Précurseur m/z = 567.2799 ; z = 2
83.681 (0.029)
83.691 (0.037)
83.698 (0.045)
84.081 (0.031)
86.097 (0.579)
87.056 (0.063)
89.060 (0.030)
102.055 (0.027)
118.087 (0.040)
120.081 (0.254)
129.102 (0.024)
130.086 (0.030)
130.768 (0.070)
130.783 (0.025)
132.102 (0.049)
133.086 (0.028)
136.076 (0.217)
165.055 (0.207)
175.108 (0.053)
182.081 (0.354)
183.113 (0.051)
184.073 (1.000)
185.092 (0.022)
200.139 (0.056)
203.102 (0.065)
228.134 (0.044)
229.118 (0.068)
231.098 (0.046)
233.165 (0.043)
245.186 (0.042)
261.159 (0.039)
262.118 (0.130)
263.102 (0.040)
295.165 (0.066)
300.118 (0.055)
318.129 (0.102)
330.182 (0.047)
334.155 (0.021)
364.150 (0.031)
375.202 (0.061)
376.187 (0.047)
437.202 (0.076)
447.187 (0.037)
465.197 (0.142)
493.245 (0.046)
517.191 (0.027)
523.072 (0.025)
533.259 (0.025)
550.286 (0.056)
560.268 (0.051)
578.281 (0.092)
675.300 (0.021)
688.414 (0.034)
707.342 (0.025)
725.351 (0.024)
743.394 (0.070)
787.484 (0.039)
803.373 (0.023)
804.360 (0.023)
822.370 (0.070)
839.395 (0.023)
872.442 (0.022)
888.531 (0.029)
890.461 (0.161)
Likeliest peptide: TTDFIFNLY (prob. 0.99)
Share of listed intensity explained: 54%; Cleavages seen: 7 of 8; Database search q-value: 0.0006; Protein: ATP-dependent 6-phosphofructokinase, muscle type (PFKM, P08237); Protein positions: 636-644; Organism: Homo sapiens
Fragment annotation: 182.081: y1 | 295.165: y2 | 203.102: b2 | 318.129: b3 | 465.197: b4 | 578.281: b5 | 725.351: b6 | 839.395: b7 | 185.092: b2-H2O | 300.118: b3-H2O | 447.187: b4-H2O | 560.268: b5-H2O | 707.342: b6-H2O | 822.370: b7-NH3 | 175.108: a2 | 437.202: a4 | 550.286: a5 | 200.139: int. NL-CO | 228.134: int. NL | 233.165: int. FI-CO | 261.159: int. FI | 262.118: int. FN | 263.102: int. DF | 364.150: int. TDF | 375.202: int. IFN | 376.187: int. DFI | 86.097: imm(L/I) | 87.056: imm(N) | 120.081: imm(F) | 136.076: imm(Y)

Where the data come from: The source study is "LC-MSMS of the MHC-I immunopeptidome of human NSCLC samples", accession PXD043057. The origin of the sample is Homo sapiens. These peptides were analyzed without prior protease digestion. Tandem mass spectra were obtained on orbitrap.